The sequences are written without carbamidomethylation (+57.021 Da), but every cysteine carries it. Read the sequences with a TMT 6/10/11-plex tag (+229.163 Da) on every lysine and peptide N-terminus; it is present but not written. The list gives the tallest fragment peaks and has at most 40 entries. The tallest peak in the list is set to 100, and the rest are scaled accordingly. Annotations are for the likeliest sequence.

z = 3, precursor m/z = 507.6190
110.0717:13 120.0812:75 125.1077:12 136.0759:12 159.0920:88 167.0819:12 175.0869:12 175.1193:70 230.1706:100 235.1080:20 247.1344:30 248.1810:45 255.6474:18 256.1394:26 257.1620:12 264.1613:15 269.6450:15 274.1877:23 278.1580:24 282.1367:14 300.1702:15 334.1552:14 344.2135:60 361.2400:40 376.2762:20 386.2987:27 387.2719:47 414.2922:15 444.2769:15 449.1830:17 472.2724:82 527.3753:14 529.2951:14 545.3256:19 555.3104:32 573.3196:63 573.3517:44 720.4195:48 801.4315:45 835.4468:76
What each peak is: y1 175.1193; y2 274.1877; y3 387.2719; y4 573.3517; y5 720.4195; y6 835.4468; b1 344.2135; b2 472.2724; b3 573.3196; b5 801.4315; y2-17 257.1620; b3-18 555.3104; a2 444.2769; a3 545.3256; internal WL 300.1702; internal FW 334.1552; internal DFW 449.1830; F immonium 120.0812; W immonium 159.0920; whole tag 230.1706
Peptide call: NQTIDFWLVR [99%]
Mods: only the fixed ones; Elemental formula: C68[13C]4H110N17[15N]O18; Error: +0.1 ppm; Matched intensity: 70%; Bond coverage: 9 of 9; Taxon: Synechococcus elongatus

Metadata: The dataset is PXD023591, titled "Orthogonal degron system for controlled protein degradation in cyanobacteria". Sample species: Synechococcus elongatus PCC 7942 = FACHB-805. Sample details: strain: PCC 7942; method: TMT labelling, nanoLC-MS/MS Q Exactive HF-X, HCD DDA; mixed conditions: uninduced, 2 h induced, 4 h induced degron system (3 replicates each). Proteins were cut into peptides with trypsin.